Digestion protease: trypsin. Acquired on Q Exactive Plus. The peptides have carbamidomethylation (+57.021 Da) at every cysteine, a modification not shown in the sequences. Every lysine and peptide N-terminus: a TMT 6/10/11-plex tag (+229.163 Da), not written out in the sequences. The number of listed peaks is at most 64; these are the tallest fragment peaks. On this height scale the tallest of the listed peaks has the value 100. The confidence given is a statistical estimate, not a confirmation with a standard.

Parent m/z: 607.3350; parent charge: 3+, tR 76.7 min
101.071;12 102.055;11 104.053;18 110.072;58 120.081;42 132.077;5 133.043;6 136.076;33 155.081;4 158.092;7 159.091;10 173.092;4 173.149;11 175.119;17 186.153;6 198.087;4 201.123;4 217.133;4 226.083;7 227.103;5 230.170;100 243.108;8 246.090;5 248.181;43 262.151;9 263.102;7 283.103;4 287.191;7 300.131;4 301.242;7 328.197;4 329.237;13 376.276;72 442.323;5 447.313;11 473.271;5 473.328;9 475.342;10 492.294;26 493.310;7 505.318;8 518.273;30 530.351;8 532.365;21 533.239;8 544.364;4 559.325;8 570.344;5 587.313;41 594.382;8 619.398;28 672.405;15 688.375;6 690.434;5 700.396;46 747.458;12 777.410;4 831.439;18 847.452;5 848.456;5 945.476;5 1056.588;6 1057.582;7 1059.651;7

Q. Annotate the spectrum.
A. 101.071 is imm(Q); 104.053 is imm(M); 159.091 is imm(W); 230.170 is intact tag; 287.191 is b(1); 300.131 is internal-NQG; 376.276 is y(1); 473.271 is b(2); 475.342 is y(2); 532.365 is y(3); 587.313 is b(3); 619.398 is y(4); 672.405 is a(4); 690.434 is y(5); 700.396 is b(4); 747.458 is y(6); 831.439 is b(5); 945.476 is b(6)

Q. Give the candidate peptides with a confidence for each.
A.
  GWNLMNQGASGVK (prob. 0.99)